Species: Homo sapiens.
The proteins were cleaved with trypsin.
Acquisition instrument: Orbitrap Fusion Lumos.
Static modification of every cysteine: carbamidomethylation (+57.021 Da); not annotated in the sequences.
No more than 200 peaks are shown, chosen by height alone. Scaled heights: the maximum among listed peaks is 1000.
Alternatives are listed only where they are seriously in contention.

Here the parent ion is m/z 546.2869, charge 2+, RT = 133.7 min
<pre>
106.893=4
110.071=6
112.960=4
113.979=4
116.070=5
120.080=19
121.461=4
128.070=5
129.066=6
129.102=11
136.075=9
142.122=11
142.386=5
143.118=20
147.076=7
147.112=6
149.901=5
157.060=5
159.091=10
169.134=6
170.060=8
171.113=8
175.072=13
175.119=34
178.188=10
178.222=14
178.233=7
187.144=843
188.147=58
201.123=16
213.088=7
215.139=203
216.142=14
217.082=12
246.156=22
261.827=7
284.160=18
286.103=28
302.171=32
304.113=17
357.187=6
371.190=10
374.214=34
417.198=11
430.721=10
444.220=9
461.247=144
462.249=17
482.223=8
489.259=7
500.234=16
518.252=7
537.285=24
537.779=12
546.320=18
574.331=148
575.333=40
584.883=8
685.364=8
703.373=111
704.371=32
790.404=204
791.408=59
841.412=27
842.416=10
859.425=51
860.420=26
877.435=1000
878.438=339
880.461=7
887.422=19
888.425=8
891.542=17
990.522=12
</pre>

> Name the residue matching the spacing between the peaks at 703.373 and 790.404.
The gap equals 87.031 and corresponds to serine (S), which has a residue mass of 87.032.

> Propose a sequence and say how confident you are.
TLSSELSQAR
Confidence: 99%
Other candidates: none

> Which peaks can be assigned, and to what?
- 147.08: internal SS-CO
- 157.06: internal SS-H2O
- 175.07: internal SS
- 175.12: y1
- 187.14: a2
- 188.15: a2 13C
- 201.12: internal LS
- 215.14: b2
- 216.14: b2 13C
- 217.08: internal SE
- 246.16: y2
- 284.16: b3-H2O
- 286.10: internal SSE-H2O
- 302.17: b3
- 304.11: internal SSE
- 357.19: y3-NH3
- 371.19: b4-H2O
- 374.21: y3
- 417.20: internal LSSE
- 444.22: y4-NH3
- 461.25: y4
- 462.25: y4 13C
- 500.23: b5-H2O
- 537.29: parent-H2O 2+
- 537.78: parent-NH3 2+
- 574.33: y5
- 575.33: y5 13C
- 685.36: y6-H2O
- 703.37: y6
- 704.37: y6 13C
- 790.40: y7
- 791.41: y7 13C
- 859.43: y8-H2O
- 877.44: y8
- 878.44: y8 13C
- 990.52: y9

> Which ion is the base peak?
The peak at m/z 877.435 is assigned to y8, which represents the last 8 residues (SSELSQAR), charge 1+.

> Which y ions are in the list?
y1, y2, y3, y4, y5, y6, y7, y8 and y9.